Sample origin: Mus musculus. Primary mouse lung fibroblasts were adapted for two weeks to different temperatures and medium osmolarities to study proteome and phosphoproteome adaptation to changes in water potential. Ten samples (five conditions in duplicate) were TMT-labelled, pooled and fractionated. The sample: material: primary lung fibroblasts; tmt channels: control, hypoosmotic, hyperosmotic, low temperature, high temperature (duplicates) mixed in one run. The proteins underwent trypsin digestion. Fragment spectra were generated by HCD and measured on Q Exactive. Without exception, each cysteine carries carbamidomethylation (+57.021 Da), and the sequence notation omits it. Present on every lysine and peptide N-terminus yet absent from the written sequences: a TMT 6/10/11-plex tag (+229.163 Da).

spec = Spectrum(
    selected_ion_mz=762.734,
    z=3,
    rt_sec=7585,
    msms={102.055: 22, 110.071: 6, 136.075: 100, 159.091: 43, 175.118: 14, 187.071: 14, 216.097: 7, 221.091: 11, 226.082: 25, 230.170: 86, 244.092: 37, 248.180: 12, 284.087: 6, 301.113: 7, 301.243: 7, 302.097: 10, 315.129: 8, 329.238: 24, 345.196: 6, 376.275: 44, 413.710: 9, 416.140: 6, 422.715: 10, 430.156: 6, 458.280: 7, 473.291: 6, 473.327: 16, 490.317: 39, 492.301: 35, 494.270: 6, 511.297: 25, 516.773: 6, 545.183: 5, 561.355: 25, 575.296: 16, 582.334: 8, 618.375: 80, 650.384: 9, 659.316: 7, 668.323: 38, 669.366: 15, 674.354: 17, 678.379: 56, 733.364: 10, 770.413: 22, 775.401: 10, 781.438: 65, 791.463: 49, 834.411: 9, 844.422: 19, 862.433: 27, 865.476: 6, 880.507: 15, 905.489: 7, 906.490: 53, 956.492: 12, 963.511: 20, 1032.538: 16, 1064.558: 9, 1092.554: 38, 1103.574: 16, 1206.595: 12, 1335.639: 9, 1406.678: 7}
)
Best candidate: VYWIDGENEAVYGANK
Reliability: 0.99
PTMs: only the fixed ones | Elemental formula: C99[13C]8H158N22[15N]2O31 | Calculated mass: 2285.1734 Da | Matched intensity: 72% | Bond coverage: 15 of 15 | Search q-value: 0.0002 | Protein match: Very low-density lipoprotein receptor (Vldlr, P98156) | Species: Mus musculus | Measured neutral mass: 2285.180 Da
Annotation: {"102.055": "imm. E", "136.075": "imm. Y", "159.091": "imm. W", "187.071": "internal GE", "216.097": "internal EN-CO", "221.091": "internal YG", "226.082": "internal EN-H2O", "230.170": "intact tag", "244.092": "internal EN", "284.087": "internal DGE-H2O", "301.113": "internal GEN", "301.243": "a1", "302.097": "internal DGE", "315.129": "internal NEA", "329.238": "b1", "376.275": "y1", "416.140": "internal DGEN", "430.156": "internal GENE", "473.291": "y2-NH3", "490.317": "y2", "492.301": "b2", "561.355": "y3", "618.375": "y4", "650.384": "a3", "678.379": "b3", "781.438": "y5", "791.463": "b4", "880.507": "y6", "906.490": "b5", "963.511": "b6", "1064.558": "a7", "1092.554": "b7", "1206.595": "b8", "1335.639": "b9", "1406.678": "b10"}
Apparently also in the isolation window: DITDTSIGAYWTSAPGM(ox)VR/3 at m/z 762.71, with y1 175.118, b2 458.280, y5 575.296, b4 674.354, y7 733.364, b5 775.401, y8 834.411, b6 862.433, b8 1032.538, b9 1103.574